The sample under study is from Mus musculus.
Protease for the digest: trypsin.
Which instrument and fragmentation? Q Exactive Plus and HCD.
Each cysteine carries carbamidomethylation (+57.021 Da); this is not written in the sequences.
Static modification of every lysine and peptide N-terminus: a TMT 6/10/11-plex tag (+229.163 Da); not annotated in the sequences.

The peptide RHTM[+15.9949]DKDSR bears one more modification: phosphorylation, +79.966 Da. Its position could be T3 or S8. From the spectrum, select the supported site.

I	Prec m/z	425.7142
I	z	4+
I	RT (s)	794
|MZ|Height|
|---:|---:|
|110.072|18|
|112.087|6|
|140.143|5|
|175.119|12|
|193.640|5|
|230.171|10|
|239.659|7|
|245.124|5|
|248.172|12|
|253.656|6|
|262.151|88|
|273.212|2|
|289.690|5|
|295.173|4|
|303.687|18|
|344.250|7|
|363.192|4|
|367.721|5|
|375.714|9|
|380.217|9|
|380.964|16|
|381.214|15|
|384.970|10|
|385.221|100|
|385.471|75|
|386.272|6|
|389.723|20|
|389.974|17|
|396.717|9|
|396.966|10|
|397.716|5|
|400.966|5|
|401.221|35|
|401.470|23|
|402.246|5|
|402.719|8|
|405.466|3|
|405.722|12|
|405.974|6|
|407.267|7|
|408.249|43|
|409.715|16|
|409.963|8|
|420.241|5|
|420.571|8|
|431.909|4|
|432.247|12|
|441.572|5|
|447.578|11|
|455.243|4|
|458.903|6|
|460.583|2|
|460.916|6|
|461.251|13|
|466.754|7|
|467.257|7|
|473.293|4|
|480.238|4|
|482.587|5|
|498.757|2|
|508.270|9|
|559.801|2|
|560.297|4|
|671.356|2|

Site assignment: T3 (RHT[+79.9663]M[+15.9949]DKDSR). The fragment evidence, y2 at 262.151, y4^2+ at 367.721 and b7^3+ at 480.238, agrees with T3 but not with S8.

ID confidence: probable, 95%
Matched peaks: 110.072 H immonium, 112.087 R-NH3 immonium, 175.119 y1, 193.640 b1^2+, 230.171 cleaved tag, 245.124 y2-NH3, 253.656 b2-NH3^2+, 262.151 y2, 303.687 b3-H3PO4^2+, 367.721 y4^2+, 386.272 b1, 401.221 precursor-H3PO4^4+, 401.470 precursor-H3PO4^4+ 13C, 409.715 precursor-CH4SO^4+, 409.963 precursor-CH4SO^4+ 13C, 466.754 y6-CH4SO^2+, 467.257 y6-CH4SO^2+ 13C, 480.238 b7^3+, 498.757 y6^2+